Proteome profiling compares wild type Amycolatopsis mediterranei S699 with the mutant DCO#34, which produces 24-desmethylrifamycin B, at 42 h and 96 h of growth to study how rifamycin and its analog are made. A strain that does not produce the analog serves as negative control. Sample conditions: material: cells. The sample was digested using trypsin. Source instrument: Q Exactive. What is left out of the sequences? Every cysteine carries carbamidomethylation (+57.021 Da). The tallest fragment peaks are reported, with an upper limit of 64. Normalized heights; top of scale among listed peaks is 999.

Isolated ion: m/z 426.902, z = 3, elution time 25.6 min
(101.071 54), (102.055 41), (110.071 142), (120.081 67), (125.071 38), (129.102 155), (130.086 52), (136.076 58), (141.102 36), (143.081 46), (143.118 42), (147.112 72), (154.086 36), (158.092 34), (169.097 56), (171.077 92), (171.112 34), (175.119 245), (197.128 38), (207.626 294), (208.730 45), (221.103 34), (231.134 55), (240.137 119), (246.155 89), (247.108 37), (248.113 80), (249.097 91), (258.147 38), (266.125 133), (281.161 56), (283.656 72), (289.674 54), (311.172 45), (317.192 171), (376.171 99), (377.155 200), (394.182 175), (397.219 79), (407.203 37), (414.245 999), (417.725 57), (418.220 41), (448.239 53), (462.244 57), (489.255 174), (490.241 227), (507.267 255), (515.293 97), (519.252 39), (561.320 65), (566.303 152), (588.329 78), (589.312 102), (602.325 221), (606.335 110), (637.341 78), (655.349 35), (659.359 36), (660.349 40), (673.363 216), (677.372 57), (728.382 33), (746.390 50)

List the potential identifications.
QHQLVASTPAAR (prob. 99%)

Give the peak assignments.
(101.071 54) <a1>, (102.055 41) <?>, (110.071 142) <immonium H>, (120.081 67) <?>, (125.071 38) <?>, (129.102 155) <?>, (130.086 52) <?>, (136.076 58) <?>, (141.102 36) <internal PA-CO>, (143.081 46) <internal AA>, (143.118 42) <internal VA-CO>, (147.112 72) <?>, (154.086 36) <?>, (158.092 34) <y1-NH3>, (169.097 56) <internal PA>, (171.077 92) <?>, (171.112 34) <internal VA>, (175.119 245) <y1>, (197.128 38) <?>, (207.626 294) <y4(2+)>, (208.730 45) <?>, (221.103 34) <?>, (231.134 55) <?>, (240.137 119) <?>, (246.155 89) <y2>, (247.108 37) <?>, (248.113 80) <b2-H2O>, (249.097 91) <b2-NH3>, (258.147 38) <y5(2+)>, (266.125 133) <b2>, (281.161 56) <?>, (283.656 72) <?>, (289.674 54) <?>, (311.172 45) <?>, (317.192 171) <y3>, (376.171 99) <b3-H2O>, (377.155 200) <b3-NH3>, (394.182 175) <b3>, (397.219 79) <y4-NH3>, (407.203 37) <?>, (414.245 999) <y4>, (417.725 57) <?>, (418.220 41) <?>, (448.239 53) <?>, (462.244 57) <?>, (489.255 174) <b4-H2O>, (490.241 227) <b4-NH3>, (507.267 255) <b4>, (515.293 97) <y5>, (519.252 39) <?>, (561.320 65) <?>, (566.303 152) <?>, (588.329 78) <b5-H2O>, (589.312 102) <b5-NH3>, (602.325 221) <y6>, (606.335 110) <b5>, (637.341 78) <?>, (655.349 35) <y7-H2O>, (659.359 36) <b6-H2O>, (660.349 40) <b6-NH3>, (673.363 216) <y7>, (677.372 57) <b6>, (728.382 33) <?>, (746.390 50) <b7-H2O>

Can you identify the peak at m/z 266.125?
m/z 266.125 = b2; the first 2 residues (QH), charge 1+.

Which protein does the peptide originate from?
Short-chain dehydrogenase (RAM_40385, A0A9R0UD32), residues 200 to 211.